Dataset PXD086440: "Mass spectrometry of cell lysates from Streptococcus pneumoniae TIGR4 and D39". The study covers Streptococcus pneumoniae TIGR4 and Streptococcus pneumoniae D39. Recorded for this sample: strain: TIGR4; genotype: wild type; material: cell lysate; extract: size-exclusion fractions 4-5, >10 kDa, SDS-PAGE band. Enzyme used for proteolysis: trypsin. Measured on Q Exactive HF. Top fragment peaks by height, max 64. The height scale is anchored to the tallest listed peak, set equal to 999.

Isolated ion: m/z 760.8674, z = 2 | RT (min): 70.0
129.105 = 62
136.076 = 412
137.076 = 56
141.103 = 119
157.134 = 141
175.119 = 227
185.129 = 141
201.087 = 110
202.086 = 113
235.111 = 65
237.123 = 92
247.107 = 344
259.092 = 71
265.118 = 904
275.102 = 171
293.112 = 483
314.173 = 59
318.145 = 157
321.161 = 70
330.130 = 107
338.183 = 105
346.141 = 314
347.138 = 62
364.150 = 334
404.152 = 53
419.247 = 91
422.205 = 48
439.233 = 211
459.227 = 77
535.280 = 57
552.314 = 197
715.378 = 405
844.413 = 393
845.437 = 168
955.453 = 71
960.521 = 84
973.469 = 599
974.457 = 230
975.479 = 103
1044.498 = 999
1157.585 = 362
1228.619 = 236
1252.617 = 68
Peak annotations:
1044.498  y8
265.118  a2
973.469  y7
293.112  b2
136.076  Y immonium
715.378  y5
844.413  y6
1157.585  y9
364.150  b3
346.141  b3-18
1228.619  y10
175.119  y1
439.233  y3
552.314  y4
275.102  b2-18
157.134  int. AL-28
185.129  int. AL
201.087  int. AE
330.130  int. AEE
338.183  y2
459.227  b4-18
259.092  int. EE
955.453  y7-18
314.173  int. LAE
422.205  y3-17
Assignment: EYALAEEYITYR 99%
Modifications: none
Elemental formula: C70H101N15O23
Theoretical neutral mass: 1519.7195 Da
Bond coverage: 10 of 11
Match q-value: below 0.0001
Protein: Anaerobic ribonucleoside-triphosphate reductase (nrdD, A0A0H2ZR20)